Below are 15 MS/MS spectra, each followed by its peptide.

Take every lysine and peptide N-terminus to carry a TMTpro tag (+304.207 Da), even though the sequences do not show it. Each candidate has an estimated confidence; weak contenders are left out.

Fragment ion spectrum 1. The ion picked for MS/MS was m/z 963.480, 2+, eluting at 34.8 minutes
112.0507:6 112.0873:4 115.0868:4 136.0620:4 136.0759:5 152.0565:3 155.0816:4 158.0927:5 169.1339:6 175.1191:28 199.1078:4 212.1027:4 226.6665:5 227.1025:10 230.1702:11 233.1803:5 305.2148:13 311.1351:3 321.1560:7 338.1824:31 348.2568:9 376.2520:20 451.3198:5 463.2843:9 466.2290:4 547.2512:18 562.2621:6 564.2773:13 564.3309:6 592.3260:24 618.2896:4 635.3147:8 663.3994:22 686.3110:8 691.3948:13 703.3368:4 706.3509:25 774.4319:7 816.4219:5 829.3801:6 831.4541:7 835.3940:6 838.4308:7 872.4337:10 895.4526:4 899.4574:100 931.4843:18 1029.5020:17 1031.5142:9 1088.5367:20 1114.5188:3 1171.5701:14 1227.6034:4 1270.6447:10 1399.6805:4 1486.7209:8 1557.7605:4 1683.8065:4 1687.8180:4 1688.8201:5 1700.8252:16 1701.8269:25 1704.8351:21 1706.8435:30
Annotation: y1+ +R = 175.1191 | y2+ +Y = 338.1824 | y4+ +PE = 564.2773 | y5+ +A = 635.3147 | y6+ +A = 706.3509 | y7+ +E = 835.3940 | y9+ +PV = 1031.5142 | y10+ +G = 1088.5367 | y11++ +M[Oxidation] = 618.2896 | b1+ +A = 376.2520 | b2+ +S = 463.2843 | b3+ +E = 592.3260 | b4+ +V = 691.3948 | b5+ +M[Oxidation] = 838.4308 | b6+ +G = 895.4526 | y1-NH3+ = 158.0927 | y2-NH3+ = 321.1560 | y4-NH3+ = 547.2512 | y11-CH4SO+ = 1171.5701 | y12-CH4SO+ = 1270.6447 | y13-CH4SO+ = 1399.6805 | y14-CH4SO+ = 1486.7209 | b5-CH4SO+ = 774.4319 | b6-CH4SO+ = 831.4541 | a1+ = 348.2568 | a3+ = 564.3309 | a4+ = 663.3994 | prec-CH4SO++ = 931.4843 | Imm-R-NH3 = 112.0873 | Imm-Y = 136.0759 | whole tag = 305.2148
Candidate peptides:
1) ASEVM[Oxidation]GPVEAAPEYR | near certain

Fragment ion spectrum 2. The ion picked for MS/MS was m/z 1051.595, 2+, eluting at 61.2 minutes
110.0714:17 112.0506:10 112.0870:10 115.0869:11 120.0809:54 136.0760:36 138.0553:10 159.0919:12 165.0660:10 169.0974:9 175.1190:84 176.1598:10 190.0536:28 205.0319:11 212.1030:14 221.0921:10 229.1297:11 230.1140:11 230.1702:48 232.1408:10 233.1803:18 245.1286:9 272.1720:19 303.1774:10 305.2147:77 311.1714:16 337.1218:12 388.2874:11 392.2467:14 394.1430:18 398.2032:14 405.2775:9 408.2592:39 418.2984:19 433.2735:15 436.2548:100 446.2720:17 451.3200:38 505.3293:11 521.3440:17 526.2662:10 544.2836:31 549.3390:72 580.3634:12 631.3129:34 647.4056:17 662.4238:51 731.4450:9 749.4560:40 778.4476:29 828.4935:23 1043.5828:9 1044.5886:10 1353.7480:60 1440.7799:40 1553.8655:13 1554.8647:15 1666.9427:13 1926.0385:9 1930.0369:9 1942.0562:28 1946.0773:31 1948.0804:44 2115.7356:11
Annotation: y1+ +R = 175.1190 | y4+ +SLA = 446.2720 | y7+ +LTA = 731.4450 | y8+ +P = 828.4935 | y10+ +SQ = 1043.5828 | y14+ = 1353.7480 | y15+ +S = 1440.7799 | y16+ +L = 1553.8655 | y17+ +L = 1666.9427 | b1+ +M = 436.2548 | b2+ +L = 549.3390 | b3+ +L = 662.4238 | b4+ +S = 749.4560 | y2-NH3+ = 229.1297 | a1+ = 408.2592 | a2+ = 521.3440 | internal PGG = 212.1030 | internal PGGV = 311.1714 | internal PGGVS = 398.2032 | Imm-R-NH3 = 112.0870 | whole tag = 305.2147 | y10+ 13C = 1044.5886 | y16+ 13C = 1554.8647
Candidate peptides:
1) MLLSPGGVSQPLTASLAR | near certain

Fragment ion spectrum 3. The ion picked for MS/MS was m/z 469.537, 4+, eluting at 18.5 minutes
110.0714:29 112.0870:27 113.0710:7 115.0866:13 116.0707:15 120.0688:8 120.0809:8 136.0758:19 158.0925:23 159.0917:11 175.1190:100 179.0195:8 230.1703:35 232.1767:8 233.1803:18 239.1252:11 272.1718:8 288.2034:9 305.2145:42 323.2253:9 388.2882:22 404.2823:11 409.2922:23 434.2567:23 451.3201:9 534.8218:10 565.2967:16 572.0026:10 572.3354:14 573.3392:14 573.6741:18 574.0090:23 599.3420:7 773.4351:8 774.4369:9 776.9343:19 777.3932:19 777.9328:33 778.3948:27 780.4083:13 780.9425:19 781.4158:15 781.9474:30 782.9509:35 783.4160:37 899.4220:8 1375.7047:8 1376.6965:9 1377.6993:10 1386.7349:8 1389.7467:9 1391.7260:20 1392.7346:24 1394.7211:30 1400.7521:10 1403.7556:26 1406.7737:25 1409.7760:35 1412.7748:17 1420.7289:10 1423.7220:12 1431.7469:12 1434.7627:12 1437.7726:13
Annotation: y1+ +R = 175.1190 | b1+ +E = 434.2567 | b2+ +M = 565.2967 | b4++ +AK = 534.8218 | b5++ +E = 599.3420 | y1-NH3+ = 158.0925 | Imm-R-NH3 = 112.0870 | whole tag = 305.2145
Candidate peptides:
1) EMAKEAKR | near certain

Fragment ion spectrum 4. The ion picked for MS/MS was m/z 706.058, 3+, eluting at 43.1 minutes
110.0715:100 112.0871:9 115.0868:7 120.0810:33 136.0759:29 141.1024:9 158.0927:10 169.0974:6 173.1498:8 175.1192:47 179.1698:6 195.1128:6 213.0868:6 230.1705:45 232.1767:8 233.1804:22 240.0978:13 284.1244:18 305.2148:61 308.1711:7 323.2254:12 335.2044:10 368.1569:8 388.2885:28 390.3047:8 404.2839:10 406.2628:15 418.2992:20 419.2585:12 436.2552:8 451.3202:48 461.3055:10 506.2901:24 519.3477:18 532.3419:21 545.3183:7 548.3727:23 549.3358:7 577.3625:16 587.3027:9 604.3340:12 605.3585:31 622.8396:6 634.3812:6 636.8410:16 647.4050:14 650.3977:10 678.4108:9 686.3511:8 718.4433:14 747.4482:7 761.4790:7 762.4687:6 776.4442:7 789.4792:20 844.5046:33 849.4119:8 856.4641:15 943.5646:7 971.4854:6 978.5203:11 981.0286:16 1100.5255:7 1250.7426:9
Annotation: y1+ +R = 175.1192 | y6+ = 650.3977 | y7+ +P = 747.4482 | y8+ +P = 844.5046 | y9+ +V = 943.5646 | y12++ +PAR = 634.3812 | b1+ +M = 436.2552 | b3+ +YS = 686.3511 | b4+ +Y = 849.4119 | b7++ +PAR = 587.3027 | b8++ +V = 636.8410 | y1-NH3+ = 158.0927 | y12-NH3+ = 1250.7426 | Imm-R-NH3 = 112.0871 | Imm-Y = 136.0759 | whole tag = 305.2148
Candidate peptides:
1) MYSYPARVPPPPPIAR | near certain

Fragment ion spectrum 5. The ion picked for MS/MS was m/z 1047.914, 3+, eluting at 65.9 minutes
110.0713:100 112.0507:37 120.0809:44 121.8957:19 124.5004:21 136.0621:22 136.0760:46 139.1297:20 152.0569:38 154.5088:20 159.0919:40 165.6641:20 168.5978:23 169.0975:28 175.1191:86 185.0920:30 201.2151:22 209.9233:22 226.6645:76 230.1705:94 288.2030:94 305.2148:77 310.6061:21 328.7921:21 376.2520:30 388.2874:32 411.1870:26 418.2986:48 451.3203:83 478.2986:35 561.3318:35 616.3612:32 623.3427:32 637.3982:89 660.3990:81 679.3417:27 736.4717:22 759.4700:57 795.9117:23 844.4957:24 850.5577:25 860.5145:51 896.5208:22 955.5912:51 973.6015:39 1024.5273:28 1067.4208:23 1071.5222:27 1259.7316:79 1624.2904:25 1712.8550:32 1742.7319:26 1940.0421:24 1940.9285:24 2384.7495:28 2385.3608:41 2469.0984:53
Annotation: y1+ +K = 451.3203 | y2+ +W = 637.3982 | y3+ +V = 736.4717 | y8+ = 1259.7316 | b1+ +A = 376.2520 | b3+ +GQ = 561.3318 | b4+ +V = 660.3990 | b5+ +V = 759.4700 | b6+ +T = 860.5145 | b7+ +I = 973.6015 | b7-H2O+ = 955.5912 | internal PPTD = 411.1870 | internal PPTDLV = 623.3427 | Imm-H = 110.0713 | Imm-W = 159.0919 | whole tag = 305.2148
Candidate peptides:
1) AGQVVTIWAAGAGATHSPPTDLVWK | very likely

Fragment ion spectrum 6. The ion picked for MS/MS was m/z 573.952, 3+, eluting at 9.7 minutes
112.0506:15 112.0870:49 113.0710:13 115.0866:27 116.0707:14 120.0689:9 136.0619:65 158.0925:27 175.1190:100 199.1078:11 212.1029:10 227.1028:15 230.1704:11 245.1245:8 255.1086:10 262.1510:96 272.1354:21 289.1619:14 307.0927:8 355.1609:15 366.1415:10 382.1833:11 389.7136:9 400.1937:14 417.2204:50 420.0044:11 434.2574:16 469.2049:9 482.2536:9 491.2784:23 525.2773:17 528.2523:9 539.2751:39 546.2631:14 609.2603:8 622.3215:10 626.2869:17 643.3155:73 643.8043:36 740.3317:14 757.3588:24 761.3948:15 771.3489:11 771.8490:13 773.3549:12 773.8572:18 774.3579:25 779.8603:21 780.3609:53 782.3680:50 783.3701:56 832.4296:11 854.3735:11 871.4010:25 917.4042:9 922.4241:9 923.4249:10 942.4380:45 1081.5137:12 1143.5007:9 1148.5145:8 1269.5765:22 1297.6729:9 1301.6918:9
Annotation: y1+ +R = 175.1190 | y2+ +N = 289.1619 | y3+ +Q = 417.2204 | y4+ +E = 546.2631 | y5+ +P = 643.3155 | y6+ +N = 757.3588 | y7+ +N = 871.4010 | y8+ +A = 942.4380 | y11++ +GMR = 643.8043 | b1+ +E = 434.2574 | b2+ +G = 491.2784 | b3+ +M = 622.3215 | b4++ +R = 389.7136 | b6++ +AN = 482.2536 | b7++ +N = 539.2751 | y1-NH3+ = 158.0925 | y2-NH3+ = 272.1354 | y3-NH3+ = 400.1937 | y4-H2O+ = 528.2523 | y5-NH3+ = 626.2869 | y6-NH3+ = 740.3317 | y7-NH3+ = 854.3735 | y9-NH3+ = 1081.5137 | y11-NH3+ = 1269.5765 | b4-NH3+ = 761.3948 | b5-NH3+ = 832.4296 | internal PE-CO = 199.1078 | internal NP = 212.1029 | internal PE = 227.1028 | internal PEQ = 355.1609 | internal NPEQ = 469.2049 | Imm-R-NH3 = 112.0870
Candidate peptides:
1) EGMRANNPEQNR | near certain

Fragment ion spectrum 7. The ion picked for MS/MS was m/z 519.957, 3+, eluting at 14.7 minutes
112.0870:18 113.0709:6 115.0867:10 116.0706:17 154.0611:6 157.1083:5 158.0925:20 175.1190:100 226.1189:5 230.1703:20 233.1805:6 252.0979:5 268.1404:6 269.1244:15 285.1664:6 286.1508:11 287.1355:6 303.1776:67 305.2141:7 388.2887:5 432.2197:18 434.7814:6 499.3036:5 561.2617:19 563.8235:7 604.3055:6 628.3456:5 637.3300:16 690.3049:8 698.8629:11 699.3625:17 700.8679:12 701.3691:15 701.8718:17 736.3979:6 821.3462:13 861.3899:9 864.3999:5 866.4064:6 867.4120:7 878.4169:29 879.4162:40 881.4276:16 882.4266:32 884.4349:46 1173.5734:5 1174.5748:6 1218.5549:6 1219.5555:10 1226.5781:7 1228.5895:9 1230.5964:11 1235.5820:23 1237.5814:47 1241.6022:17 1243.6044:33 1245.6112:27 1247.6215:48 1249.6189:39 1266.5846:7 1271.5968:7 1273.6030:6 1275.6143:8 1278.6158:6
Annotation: y1+ +R = 175.1190 | y2+ +Q = 303.1776 | y3+ +E = 432.2197 | y4+ +E = 561.2617 | y5+ +E = 690.3049 | y6+ +M = 821.3462 | b2++ +KM = 434.7814 | b3++ +E = 499.3036 | b4++ +E = 563.8235 | b5++ +E = 628.3456 | y1-H2O+ = 157.1083 | y1-NH3+ = 158.0925 | y2-H2O+ = 285.1664 | y2-NH3+ = 286.1508 | Imm-R-NH3 = 112.0870 | whole tag = 305.2141
Candidate peptides:
1) KMEEEQR | near certain

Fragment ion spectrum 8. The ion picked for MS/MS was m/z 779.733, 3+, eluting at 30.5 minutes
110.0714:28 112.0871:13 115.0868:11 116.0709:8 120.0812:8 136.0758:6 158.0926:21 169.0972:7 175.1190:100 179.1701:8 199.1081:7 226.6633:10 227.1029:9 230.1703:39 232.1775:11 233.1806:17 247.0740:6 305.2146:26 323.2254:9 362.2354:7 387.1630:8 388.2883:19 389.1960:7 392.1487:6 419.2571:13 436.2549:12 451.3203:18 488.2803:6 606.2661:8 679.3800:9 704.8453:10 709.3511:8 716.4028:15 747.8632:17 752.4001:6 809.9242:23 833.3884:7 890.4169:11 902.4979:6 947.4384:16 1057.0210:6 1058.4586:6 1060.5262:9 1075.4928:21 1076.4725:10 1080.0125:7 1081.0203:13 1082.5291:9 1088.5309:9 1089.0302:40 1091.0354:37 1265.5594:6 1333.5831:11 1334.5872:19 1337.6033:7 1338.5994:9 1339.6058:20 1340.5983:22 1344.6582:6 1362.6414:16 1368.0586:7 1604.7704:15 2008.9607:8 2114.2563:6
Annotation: y1+ +R = 175.1190 | y5+ = 606.2661 | y8+ +GGL = 833.3884 | y9+ +G = 890.4169 | y10+ +G = 947.4384 | y11+ +Q = 1075.4928 | y14+ +TSV = 1362.6414 | y16+ +LE = 1604.7704 | b7++ = 488.2803 | b15++ = 809.9242 | y1-NH3+ = 158.0926 | y3-NH3+ = 387.1630 | y11-NH3+ = 1058.4586 | b5-NH3+ = 716.4028 | Imm-R-NH3 = 112.0871 | whole tag = 305.2146
Candidate peptides:
1) SAGGRLETSVQGGGGLAMNDR | very likely

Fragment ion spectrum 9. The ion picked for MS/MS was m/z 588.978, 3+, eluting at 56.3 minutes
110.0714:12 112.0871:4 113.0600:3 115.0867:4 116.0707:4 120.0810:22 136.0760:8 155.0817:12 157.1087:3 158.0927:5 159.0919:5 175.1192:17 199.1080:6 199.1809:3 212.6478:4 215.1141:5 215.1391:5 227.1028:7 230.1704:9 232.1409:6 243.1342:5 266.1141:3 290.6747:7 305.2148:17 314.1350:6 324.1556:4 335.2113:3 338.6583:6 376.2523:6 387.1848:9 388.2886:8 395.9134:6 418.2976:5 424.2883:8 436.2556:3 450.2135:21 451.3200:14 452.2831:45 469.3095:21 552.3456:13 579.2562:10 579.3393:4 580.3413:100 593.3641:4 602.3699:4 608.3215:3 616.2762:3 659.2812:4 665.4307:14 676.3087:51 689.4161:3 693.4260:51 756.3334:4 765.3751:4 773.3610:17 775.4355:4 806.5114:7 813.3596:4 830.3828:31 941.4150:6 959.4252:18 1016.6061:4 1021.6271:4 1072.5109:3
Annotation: y1+ +R = 175.1192 | y2+ +G = 232.1409 | y4+ +SM = 450.2135 | y5+ +E = 579.2562 | y6+ +P = 676.3087 | y6++ = 338.6583 | y7+ +P = 773.3610 | y7++ = 387.1848 | y8+ +G = 830.3828 | y9+ +E = 959.4252 | y10+ +L = 1072.5109 | b1+ +F = 452.2831 | b2+ +Q = 580.3413 | b3+ +L = 693.4260 | b4+ +L = 806.5114 | y1-H2O+ = 157.1087 | y1-NH3+ = 158.0927 | y2-NH3+ = 215.1141 | y6-NH3+ = 659.2812 | y7-NH3+ = 756.3334 | y8-NH3+ = 813.3596 | y9-H2O+ = 941.4150 | a1+ = 424.2883 | a2+ = 552.3456 | a3+ = 665.4307 | internal GP = 155.0817 | internal PE-CO = 199.1080 | internal LE-CO = 215.1391 | internal PE = 227.1028 | internal LE = 243.1342 | internal PES = 314.1350 | internal PPE = 324.1556 | Imm-R-NH3 = 112.0871 | Imm-F = 120.0810 | whole tag = 305.2148
Candidate peptides:
1) FQLLEGPPESMGR | near certain

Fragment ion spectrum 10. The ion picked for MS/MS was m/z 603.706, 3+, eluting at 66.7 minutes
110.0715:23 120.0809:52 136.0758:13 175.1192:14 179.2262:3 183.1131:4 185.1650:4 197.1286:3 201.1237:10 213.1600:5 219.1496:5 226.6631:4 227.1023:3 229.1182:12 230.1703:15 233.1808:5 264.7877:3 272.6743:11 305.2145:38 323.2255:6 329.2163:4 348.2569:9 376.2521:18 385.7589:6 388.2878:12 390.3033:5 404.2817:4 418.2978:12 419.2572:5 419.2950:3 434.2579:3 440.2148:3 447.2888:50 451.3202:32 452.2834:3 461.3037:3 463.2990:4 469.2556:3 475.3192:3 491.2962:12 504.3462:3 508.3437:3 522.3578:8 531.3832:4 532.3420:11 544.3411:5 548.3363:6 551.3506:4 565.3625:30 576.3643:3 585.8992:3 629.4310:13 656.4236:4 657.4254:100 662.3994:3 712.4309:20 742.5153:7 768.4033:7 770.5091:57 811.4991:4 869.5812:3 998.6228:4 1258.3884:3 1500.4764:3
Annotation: y1+ +K = 451.3202 | y2+ +N = 565.3625 | y3+ +F = 712.4309 | y4+ +V = 811.4991 | b1+ +A = 376.2521 | b2+ +A = 447.2888 | b3+ +P = 544.3411 | b4+ +L = 657.4254 | b5+ +I = 770.5091 | b6+ +V = 869.5812 | b7+ +E = 998.6228 | y2-NH3+ = 548.3363 | a1+ = 348.2569 | a2+ = 419.2950 | a4+ = 629.4310 | a5+ = 742.5153 | internal IV-CO = 185.1650 | internal VE-CO = 201.1237 | internal IV = 213.1600 | internal VE = 229.1182 | Imm-F = 120.0809 | whole tag = 305.2145
Candidate peptides:
1) AAPLIVEVFNK | near certain

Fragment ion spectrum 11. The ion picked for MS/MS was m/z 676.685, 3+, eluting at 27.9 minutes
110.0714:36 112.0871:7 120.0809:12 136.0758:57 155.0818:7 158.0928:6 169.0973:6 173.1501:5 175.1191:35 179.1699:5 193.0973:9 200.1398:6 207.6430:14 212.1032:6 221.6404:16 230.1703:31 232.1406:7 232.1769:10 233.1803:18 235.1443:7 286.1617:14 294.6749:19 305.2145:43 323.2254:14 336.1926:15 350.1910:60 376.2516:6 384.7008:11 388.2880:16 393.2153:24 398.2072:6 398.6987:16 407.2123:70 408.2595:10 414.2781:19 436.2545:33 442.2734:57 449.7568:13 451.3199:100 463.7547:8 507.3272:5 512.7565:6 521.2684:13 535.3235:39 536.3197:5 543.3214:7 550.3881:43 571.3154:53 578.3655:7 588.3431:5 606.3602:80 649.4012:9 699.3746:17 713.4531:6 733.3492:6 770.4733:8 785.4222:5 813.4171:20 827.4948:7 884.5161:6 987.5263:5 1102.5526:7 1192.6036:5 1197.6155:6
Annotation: y1+ +K = 451.3199 | y2+ +V = 550.3881 | y3+ +Y = 713.4531 | y4+ +G = 770.4733 | y5+ +G = 827.4948 | y6+ +G = 884.5161 | y7+ +C = 987.5263 | y8+ +D = 1102.5526 | b1+ +H = 442.2734 | b1++ = 221.6404 | b2+ +E = 571.3154 | b2++ = 286.1617 | b3+ +Q = 699.3746 | b3++ = 350.1910 | b4+ +N = 813.4171 | b4++ = 407.2123 | b5++ +I = 463.7547 | b6++ +D = 521.2684 | y9-H2O+ = 1197.6155 | b4-H2O++ = 398.2072 | b4-NH3++ = 398.6987 | b6-NH3++ = 512.7565 | a1+ = 414.2781 | a2+ = 543.3214 | a4+ = 785.4222 | Imm-H = 110.0714 | Imm-Y = 136.0758 | whole tag = 305.2145
Candidate peptides:
1) HEQNIDCGGGYVK | near certain

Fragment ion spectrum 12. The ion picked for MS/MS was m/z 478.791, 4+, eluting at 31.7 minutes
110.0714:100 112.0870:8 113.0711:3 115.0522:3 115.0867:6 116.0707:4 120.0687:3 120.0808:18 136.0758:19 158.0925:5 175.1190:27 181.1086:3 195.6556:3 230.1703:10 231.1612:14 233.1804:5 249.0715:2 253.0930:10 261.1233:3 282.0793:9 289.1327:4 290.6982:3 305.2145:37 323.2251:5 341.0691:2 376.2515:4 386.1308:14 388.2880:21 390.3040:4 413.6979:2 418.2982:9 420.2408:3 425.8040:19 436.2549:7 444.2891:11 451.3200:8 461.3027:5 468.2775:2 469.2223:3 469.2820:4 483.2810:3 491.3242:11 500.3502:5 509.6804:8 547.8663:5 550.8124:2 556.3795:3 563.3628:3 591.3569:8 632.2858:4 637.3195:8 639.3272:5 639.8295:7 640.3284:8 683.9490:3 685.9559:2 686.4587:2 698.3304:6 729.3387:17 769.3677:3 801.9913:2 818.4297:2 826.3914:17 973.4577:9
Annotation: y2+ +DD = 249.0715 | y3+ +H = 386.1308 | y4+ +K = 818.4297 | b1+ +I = 418.2982 | b2++ +K = 425.8040 | b3++ +M = 491.3242 | b4++ +L = 547.8663 | b5+++ +K = 509.6804 | a1+ = 390.3040 | Imm-H = 110.0714 | whole tag = 305.2145
Candidate peptides:
1) IKMLKHDD | near certain

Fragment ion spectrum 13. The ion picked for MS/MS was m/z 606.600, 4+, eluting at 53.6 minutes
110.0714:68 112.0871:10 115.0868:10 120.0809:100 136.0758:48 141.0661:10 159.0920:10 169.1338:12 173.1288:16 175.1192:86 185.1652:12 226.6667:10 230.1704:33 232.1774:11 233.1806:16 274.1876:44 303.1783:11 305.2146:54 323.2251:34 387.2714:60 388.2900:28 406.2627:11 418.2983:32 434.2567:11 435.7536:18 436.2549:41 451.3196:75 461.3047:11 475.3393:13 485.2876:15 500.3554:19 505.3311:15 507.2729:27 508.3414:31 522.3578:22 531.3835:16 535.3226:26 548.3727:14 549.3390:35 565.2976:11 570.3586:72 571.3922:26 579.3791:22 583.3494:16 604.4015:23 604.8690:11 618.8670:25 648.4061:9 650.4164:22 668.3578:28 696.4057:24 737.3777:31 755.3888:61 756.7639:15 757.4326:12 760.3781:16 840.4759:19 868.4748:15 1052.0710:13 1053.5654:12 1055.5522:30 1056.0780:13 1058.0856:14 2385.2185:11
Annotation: y1+ +R = 175.1192 | y2+ +Q = 303.1783 | b1+ +I = 418.2983 | b2+ +M = 549.3390 | y8-NH3+ = 1055.5522 | Imm-R-NH3 = 112.0871 | whole tag = 305.2146
Candidate peptides:
1) IMEKQLLEELERQR | very likely

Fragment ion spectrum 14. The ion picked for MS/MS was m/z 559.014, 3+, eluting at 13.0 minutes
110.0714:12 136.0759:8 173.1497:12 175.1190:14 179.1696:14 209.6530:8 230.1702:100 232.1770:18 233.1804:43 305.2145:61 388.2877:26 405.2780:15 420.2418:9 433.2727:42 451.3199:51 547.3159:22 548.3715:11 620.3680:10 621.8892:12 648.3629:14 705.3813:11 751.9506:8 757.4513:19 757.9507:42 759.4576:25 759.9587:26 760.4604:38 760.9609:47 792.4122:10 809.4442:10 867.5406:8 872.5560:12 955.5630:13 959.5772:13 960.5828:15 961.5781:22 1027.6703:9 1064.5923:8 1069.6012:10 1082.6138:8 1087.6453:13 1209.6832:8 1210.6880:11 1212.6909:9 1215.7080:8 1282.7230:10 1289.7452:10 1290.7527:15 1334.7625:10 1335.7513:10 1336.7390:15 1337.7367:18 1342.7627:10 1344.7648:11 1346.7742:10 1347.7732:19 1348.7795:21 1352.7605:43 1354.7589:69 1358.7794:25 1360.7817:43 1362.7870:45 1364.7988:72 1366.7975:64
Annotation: y1+ +K = 451.3199 | y4+ +GSK = 1027.6703 | y6++ +NT = 621.8892 | b1+ +Q = 433.2727 | b2+ +N = 547.3159 | b3+ +T = 648.3629 | b4+ +G = 705.3813 | b5+ +S = 792.4122 | a1+ = 405.2780 | a3+ = 620.3680 | whole tag = 305.2145
Candidate peptides:
1) QNTGSKK | very likely

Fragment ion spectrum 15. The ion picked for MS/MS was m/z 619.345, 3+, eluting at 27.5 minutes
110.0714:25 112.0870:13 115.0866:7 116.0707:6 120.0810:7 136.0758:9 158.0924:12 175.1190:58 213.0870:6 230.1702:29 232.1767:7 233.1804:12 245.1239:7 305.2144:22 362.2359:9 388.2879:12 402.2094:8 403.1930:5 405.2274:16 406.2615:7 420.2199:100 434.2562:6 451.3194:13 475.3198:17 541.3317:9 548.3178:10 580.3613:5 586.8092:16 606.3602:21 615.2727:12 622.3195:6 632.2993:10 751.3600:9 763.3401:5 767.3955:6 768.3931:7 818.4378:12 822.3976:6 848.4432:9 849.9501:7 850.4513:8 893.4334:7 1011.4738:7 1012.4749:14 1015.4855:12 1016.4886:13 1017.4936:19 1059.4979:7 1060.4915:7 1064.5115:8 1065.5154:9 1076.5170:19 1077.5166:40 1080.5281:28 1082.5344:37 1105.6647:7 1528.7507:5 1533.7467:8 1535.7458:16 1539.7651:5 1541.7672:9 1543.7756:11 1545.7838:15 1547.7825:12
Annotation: y1+ +R = 175.1190 | y7+ = 1105.6647 | b1+ +E = 434.2562 | b3+ +GM = 622.3195 | b4+ +E = 751.3600 | b5+ +A = 822.3976 | b6+ +A = 893.4334 | y1-NH3+ = 158.0924 | a1+ = 406.2615 | Imm-R-NH3 = 112.0870 | whole tag = 305.2144
Candidate peptides:
1) EGMEAAVEKQR | very likely

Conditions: Sample source (organism): Homo sapiens. Sample details: strain: LNCaP; material: nuclear lysate. Enzymatic digestion was performed using trypsin. The instrument in this experiment was Orbitrap Exploris 480; ions were fragmented by HCD.